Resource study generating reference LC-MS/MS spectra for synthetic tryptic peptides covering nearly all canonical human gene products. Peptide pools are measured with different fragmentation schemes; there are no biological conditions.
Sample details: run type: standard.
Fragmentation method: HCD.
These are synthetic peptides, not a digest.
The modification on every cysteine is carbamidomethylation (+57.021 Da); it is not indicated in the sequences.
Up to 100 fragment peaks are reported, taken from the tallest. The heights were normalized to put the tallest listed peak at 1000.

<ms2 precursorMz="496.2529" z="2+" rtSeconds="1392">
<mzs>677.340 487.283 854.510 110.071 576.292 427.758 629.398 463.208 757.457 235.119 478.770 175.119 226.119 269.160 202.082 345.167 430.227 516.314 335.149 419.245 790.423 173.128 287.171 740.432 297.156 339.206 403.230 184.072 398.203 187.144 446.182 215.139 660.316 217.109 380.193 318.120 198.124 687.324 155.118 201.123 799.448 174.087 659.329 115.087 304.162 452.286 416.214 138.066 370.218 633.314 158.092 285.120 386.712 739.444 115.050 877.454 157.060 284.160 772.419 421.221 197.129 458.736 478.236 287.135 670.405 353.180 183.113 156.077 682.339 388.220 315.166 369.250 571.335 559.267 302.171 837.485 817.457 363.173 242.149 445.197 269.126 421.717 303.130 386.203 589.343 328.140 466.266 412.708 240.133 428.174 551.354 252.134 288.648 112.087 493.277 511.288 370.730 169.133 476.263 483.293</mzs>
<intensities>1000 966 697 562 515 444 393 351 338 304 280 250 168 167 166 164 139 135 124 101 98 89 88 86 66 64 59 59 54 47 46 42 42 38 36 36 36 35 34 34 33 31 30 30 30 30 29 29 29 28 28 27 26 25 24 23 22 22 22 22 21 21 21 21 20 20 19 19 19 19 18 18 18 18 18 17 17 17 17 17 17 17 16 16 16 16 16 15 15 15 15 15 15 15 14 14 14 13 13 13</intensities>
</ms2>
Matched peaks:
immonium R-NH3	112.09
b2	115.05
y1-NH3	158.09
a3	174.09
y1	175.12
b3-H2O	184.07
b3	202.08
int. SLT-H2O	284.16
a4	287.17
y4++	288.65
b4-H2O	297.16
int. SLT	302.17
b4	315.17
y2-NH3	318.12
y2	335.15
y6-H2O++	386.71
a5	388.22
b5-H2O	398.20
b5	416.21
y7-H2O++	430.23
y3-H2O	445.20
y3-NH3	446.18
y8-H2O++	458.74
y3	463.21
b6-H2O	511.29
y4-NH3	559.27
y4	576.29
y5-H2O	659.33
y5-NH3	660.32
y5	677.34
y6-H2O	772.42
y6	790.42
y7	877.45
Peptide: GGSLTLQCR
Confidence: almost certain, 99%
Mods: only the fixed ones
Molecular formula: C39H70N14O14S
Monoisotopic mass: 990.4917 Da
Share of listed intensity explained: 36%
Bond coverage: 7 of 8
Order not shown by the fragments: none